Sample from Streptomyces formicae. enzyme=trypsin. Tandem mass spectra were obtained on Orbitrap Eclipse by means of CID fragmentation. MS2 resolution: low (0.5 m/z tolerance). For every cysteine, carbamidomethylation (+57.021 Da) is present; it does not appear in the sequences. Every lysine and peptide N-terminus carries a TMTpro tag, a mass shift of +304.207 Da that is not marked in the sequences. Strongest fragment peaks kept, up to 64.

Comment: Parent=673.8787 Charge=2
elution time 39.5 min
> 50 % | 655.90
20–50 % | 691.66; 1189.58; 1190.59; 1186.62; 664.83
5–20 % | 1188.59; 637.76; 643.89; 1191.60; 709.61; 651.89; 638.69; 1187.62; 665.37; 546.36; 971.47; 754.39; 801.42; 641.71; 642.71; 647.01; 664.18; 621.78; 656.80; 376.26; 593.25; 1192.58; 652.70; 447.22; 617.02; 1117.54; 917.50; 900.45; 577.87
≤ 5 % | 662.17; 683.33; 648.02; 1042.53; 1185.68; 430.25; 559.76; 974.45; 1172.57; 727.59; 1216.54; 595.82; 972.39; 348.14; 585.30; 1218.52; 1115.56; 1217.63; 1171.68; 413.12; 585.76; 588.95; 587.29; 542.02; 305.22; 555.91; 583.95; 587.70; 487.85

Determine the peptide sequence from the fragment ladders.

Converting the precursor at m/z 673.8787 (2+) to neutral mass gives 1345.743 Da.

y-ion ladder, read starting at the C-terminus, from H2O plus a proton (19.018):
y ion 430.25: +411.23 = a gap, left open
y ion 593.25: +163.00 = Y
y ion 801.42: +208.17 = possibly A + H
y ion 900.45: +99.03 = V
y ion 971.47: +71.02 = A
Between the last y ion and the whole peptide (MH+): 375.28 = A with the terminal +304.21

Starting from a proton (1.007), the b series reads from the N-terminus:
b1 376.26: +375.25 = A with the terminal +304.21
b2 447.22: +70.96 = A
b3 546.36: +99.14 = V
b4 683.33: +136.97 = H
b5 754.39: +71.06 = A
b6 917.50: +163.11 = Y
b7 974.45: +56.95 = G
b9 1172.57: +198.12 = possibly P + T, or V + V
From the last b ion up to MH+ less water: 156.17 = R

That gives AAVHAYG<gap 198.12>R; these steps do not settle the rest.

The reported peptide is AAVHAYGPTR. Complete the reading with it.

198.12 = PT (calculated 198.100)
Peptide mass: 1345.743 Da (calculated).

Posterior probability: 0.99
Annotated peaks:
376.26 b1
430.25 y4
447.22 b2
546.36 b3
593.25 y5
664.83 prec-H2O++
683.33 b4
754.39 b5
801.42 y7
900.45 y8
917.50 b6
971.47 y9
972.39 y9 13C
974.45 b7
1172.57 b9